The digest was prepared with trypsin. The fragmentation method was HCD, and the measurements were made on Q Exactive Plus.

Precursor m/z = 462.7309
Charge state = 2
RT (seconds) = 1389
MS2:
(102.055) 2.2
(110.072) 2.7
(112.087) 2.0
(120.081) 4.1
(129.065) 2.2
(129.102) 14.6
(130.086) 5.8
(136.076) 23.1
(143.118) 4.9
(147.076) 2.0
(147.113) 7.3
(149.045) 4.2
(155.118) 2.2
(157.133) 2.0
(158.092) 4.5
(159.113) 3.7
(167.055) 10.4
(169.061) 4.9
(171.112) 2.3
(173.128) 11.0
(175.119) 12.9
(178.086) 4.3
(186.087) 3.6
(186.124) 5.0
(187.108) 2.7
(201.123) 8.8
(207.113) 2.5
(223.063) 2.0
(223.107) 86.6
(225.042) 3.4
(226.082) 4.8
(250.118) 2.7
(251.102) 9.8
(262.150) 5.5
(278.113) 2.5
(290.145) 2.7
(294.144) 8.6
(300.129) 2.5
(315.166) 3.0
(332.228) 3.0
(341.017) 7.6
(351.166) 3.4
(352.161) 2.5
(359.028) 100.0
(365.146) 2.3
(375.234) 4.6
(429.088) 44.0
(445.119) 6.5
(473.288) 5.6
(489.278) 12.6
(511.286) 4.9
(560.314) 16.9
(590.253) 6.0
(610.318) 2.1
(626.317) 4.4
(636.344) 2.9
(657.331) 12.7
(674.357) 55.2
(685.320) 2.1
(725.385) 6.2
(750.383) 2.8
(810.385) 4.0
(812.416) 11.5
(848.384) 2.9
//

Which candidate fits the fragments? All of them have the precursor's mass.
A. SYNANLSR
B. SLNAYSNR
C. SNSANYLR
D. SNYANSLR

Answer: A
In terms of matched b and y ions, the counts are 8 for A, 3 for B, 2 for C and 5 for D.

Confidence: 99%
Ions assigned:
175.12  y1
262.15  y2
375.23  y3
489.28  y4
560.31  y5
674.36  y6
251.10  b2
365.15  b3
158.09  y1-NH3
657.33  y6-NH3
223.11  a2
173.13  int. LS-CO
186.09  int. NA
201.12  int. LS
250.12  int. YN-CO
278.11  int. YN
300.13  int. NAN
315.17  int. NLS
112.09  imm(R-NH3)
136.08  imm(Y)